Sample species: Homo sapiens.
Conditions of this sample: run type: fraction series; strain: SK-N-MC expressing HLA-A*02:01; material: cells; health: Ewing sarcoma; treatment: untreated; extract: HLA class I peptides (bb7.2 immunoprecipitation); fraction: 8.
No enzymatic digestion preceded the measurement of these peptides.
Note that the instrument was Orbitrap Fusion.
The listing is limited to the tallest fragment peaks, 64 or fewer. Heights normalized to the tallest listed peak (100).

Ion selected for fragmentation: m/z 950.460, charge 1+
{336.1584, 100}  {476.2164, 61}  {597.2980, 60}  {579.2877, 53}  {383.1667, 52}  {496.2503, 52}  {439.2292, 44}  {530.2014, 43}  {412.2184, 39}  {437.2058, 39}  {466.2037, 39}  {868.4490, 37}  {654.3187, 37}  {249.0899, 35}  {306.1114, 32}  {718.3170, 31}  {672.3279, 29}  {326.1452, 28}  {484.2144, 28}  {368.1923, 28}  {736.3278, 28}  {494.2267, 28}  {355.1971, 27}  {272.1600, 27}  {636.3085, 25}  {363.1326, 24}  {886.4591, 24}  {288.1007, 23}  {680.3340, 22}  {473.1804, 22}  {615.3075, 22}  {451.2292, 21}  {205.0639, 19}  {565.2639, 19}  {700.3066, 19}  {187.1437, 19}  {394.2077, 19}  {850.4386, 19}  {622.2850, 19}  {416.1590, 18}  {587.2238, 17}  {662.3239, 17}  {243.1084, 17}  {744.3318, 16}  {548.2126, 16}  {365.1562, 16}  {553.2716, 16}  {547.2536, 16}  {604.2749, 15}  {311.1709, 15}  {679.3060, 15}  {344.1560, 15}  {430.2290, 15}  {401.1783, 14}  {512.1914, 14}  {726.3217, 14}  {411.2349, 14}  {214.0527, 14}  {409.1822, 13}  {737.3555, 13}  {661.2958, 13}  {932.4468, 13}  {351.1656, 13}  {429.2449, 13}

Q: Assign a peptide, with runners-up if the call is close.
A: TLGGGAGTM(+15.99)GL, probability 99%

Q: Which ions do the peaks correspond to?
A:
336.1584	y3
437.2058	y4
494.2267	y5
565.2639	y6
622.2850	y7
679.3060	y8
736.3278	y9
272.1600	b3
615.3075	b8
430.2290	y5-CH4SO
476.2164	y5-H2O
547.2536	y6-H2O
604.2749	y7-H2O
661.2958	y8-H2O
672.3279	y9-CH4SO
718.3170	y9-H2O
368.1923	b5-H2O
439.2292	b6-H2O
496.2503	b7-H2O
597.2980	b8-H2O
744.3318	b9-H2O
187.1437	a2
886.4591	p-CH4SO
932.4468	p-H2O
243.1084	GGGA internal
288.1007	GTM(+15.99)-H2O internal
306.1114	GTM(+15.99) internal
363.1326	GTM(+15.99)G internal

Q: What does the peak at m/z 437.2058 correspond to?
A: It is y4 at m/z 437.2058: the last 4 residues (TMGL), charge 1+.

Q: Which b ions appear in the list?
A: b3 and b8.